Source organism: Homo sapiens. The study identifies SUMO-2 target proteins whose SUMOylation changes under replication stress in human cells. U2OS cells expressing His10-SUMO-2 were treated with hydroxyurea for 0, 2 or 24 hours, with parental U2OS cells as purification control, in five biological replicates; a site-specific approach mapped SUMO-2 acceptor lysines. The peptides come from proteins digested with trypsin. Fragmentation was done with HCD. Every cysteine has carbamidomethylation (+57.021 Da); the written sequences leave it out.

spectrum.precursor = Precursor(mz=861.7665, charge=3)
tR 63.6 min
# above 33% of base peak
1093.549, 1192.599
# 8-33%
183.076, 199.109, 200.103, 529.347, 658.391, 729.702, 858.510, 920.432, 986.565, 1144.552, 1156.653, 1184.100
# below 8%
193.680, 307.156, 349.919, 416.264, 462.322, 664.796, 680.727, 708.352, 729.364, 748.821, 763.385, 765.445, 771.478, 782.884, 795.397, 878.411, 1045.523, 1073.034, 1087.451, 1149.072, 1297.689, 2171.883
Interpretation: AQPTPGMSREGEGEGLQSLEIGIAR, 0.90
Chemical formula: C107H179N33O39S | Error: +0.7 ppm | Matched intensity: 78% | Bonds covered: 9 of 24 | Source protein: Protein AHNAK2 (AHNAK2, Q8IVF2) | Protein positions: 440-464 | Observed mass: 2582.278 Da | Stretches of unproven order: A1-Q2, P3-T4, P5-E14, G15-L16, G22-R25
Interpreted peaks: 1192.60 y23²⁺ | 1093.55 y21²⁺ | 200.10 b2 | 858.51 y8 | 183.08 b2-NH3 | 658.39 y6 | 986.57 y9 | 1184.10 y23-NH3²⁺ | 529.35 y5 | 1156.65 y11 | 199.11 int. PT | 416.26 y4 | 771.48 y7